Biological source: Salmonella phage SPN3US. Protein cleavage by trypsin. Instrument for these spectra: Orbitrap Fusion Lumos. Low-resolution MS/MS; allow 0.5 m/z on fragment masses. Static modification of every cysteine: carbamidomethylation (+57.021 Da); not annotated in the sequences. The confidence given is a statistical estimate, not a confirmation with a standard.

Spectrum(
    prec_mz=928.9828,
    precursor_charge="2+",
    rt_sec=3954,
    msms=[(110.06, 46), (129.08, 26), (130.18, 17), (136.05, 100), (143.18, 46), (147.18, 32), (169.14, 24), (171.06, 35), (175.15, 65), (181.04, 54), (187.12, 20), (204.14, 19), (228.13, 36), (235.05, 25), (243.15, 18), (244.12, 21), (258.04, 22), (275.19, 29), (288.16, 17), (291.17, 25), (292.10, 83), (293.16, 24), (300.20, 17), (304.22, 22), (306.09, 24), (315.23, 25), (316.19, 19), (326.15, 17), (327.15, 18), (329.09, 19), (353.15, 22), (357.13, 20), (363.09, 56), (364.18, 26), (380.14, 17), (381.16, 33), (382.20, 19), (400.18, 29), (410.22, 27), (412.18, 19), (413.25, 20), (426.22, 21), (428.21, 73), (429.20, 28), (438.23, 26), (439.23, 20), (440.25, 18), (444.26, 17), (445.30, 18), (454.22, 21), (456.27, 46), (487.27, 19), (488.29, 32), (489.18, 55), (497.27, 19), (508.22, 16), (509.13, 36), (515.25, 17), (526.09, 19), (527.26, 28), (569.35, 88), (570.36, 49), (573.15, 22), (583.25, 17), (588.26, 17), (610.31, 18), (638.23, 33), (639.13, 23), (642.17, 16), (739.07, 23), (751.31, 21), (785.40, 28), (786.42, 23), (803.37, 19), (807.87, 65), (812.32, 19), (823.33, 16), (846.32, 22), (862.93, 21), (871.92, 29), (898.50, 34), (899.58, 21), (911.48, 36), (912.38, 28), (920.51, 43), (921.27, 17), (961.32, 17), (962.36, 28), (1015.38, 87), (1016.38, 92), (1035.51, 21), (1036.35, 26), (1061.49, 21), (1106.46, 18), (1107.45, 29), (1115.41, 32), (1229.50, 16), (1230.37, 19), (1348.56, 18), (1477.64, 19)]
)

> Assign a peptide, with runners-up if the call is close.
1. DQHGAEIAHLTDIPALR 0.99

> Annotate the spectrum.
569.35 y5+, 175.15 y1+, 807.87 y15++, 363.09 b3-H2O+, 110.06 imm H, 456.27 y4+, 509.13 b5+, 898.50 y8+, 638.23 b6+, 381.16 b3+, 785.40 y7+, 410.22 a4+, 438.23 b4+ or y4-H2O+, 739.07 y14++, 353.15 a3+, 751.31 b7+, 899.58 y8+ isotope, 1035.51 y9+, 244.12 b2+, 1106.46 y10+, 610.31 y11++ or a6+, 288.16 y2+